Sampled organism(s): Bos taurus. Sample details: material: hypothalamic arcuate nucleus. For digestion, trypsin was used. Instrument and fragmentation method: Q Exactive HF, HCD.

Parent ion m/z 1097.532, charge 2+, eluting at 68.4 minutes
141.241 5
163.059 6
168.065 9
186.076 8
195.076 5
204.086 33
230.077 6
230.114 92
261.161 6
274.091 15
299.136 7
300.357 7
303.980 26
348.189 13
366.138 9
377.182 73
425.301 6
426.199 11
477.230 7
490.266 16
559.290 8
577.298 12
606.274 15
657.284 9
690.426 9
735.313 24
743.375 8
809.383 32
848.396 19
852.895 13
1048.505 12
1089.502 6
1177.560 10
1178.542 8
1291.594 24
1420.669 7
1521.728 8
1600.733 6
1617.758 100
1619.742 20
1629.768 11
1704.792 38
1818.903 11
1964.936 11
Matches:
1) TQFLSPTQNESLLEENSEK, 99%
Formula: C93H148N24O37
Share of listed intensity explained: 69%
Cleavages seen: 11 of 18
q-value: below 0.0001
Protein: AP-3 complex subunit beta (AP3B2, A0AAA9TVL0)
Organism: Bos taurus
Precursor neutral mass: 2193.049 Da
Order taken from the database: T1-Q2, P6-Q8, S11-L12, N16-K19
Fragment matches:
m/z 230.114: b2
m/z 261.161: int. FL
m/z 348.189: int. FLS
m/z 377.182: b3
m/z 477.230: y4
m/z 490.266: b4
m/z 559.290: b5-H2O
m/z 577.298: b5
m/z 606.274: y5
m/z 657.284: int. PTQNES
m/z 735.313: y6
m/z 809.383: y14++
m/z 848.396: y7
m/z 852.895: y15++
m/z 1048.505: y9
m/z 1177.560: y10
m/z 1291.594: y11
m/z 1600.733: y14-NH3
m/z 1617.758: y14
m/z 1704.792: y15
m/z 1964.936: y17